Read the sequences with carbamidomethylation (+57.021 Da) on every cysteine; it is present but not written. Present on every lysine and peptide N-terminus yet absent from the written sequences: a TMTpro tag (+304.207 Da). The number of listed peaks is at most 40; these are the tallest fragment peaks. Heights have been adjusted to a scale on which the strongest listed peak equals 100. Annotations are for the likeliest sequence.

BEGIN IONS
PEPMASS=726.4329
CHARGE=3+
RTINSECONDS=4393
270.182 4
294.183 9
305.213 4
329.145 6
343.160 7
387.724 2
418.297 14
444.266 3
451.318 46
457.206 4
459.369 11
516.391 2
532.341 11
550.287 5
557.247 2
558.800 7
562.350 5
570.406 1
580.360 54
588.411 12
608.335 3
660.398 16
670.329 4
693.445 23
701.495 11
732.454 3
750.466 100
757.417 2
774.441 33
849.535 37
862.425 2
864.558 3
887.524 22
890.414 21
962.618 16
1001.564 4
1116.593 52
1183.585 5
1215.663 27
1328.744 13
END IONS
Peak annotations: 270.182 -> int. LVG; 305.213 -> cleaved tag; 329.145 -> int. NDV; 343.160 -> int. LND; 418.297 -> b1; 451.318 -> y1; 457.206 -> int. NLND; 532.341 -> b2; 562.350 -> y2-H2O; 580.360 -> y2; 660.398 -> b3; 693.445 -> y3; 732.454 -> y4-H2O; 750.466 -> y4; 757.417 -> b4-NH3; 774.441 -> b4; 849.535 -> y5; 887.524 -> b5; 962.618 -> y6; 1001.564 -> b6; 1116.593 -> b7; 1215.663 -> b8; 1328.744 -> b9
Top hit: LNQNLNDVLVGLEK
Reliability: 99%
Modifications: only the fixed ones | Formula: C84[13C]14H167N21[15N]4O29 | Theoretical neutral mass: 2176.2713 Da | Precursor error: +2.6 ppm | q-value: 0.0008 | Protein's organism: Homo sapiens

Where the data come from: The biological source of the sample is Homo sapiens. Conditions of this sample: run type: fraction series; extract: whole proteome (no phospho-enrichment); tmt channels: vehicle (DMSO) or ALK inhibitor (AL1), monoculture or coculture with fibroblasts, 4 replicates each; fraction: 19. The proteins had been digested by trypsin. MS instrument: Q Exactive.